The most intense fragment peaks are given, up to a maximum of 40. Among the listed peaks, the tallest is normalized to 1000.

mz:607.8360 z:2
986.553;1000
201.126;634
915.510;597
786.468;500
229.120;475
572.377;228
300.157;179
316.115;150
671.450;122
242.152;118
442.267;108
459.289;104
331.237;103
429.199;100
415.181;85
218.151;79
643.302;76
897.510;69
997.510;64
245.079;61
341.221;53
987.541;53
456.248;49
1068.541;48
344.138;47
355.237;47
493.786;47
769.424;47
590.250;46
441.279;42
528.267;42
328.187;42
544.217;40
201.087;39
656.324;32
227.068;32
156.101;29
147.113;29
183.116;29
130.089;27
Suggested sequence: DLAEDVLQLAK
Confidence: confident
Modifications: none | Bonds covered: 9 of 10 | Measured neutral mass: 1213.657 Da | Residues the ladder does not order: D1-L2
Assigned peaks: 147.113 y1+ | 218.151 y2+ | 331.237 y3+ | 459.289 y4+ | 572.377 y5+ | 671.450 y6+ | 786.468 y7+ | 915.510 y8+ | 986.553 y9+ | 493.786 y9++ | 229.120 b2+ | 300.157 b3+ | 429.199 b4+ | 544.217 b5+ | 643.302 b6+ | 997.510 b9+ | 1068.541 b10+ | 441.279 y4-H2O+ | 442.267 y4-NH3+ | 897.510 y8-H2O+ | 201.126 a2+ | 201.087 int AE | 227.068 int ED-H2O | 242.152 int LQ | 245.079 int ED | 316.115 int AED | 328.187 int DVL | 341.221 int VLQ | 355.237 int LQL | 415.181 int AEDV | 456.248 int DVLQ

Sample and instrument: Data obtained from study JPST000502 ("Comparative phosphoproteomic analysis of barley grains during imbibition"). Digested with trypsin. MS instrument: TripleTOF 5600.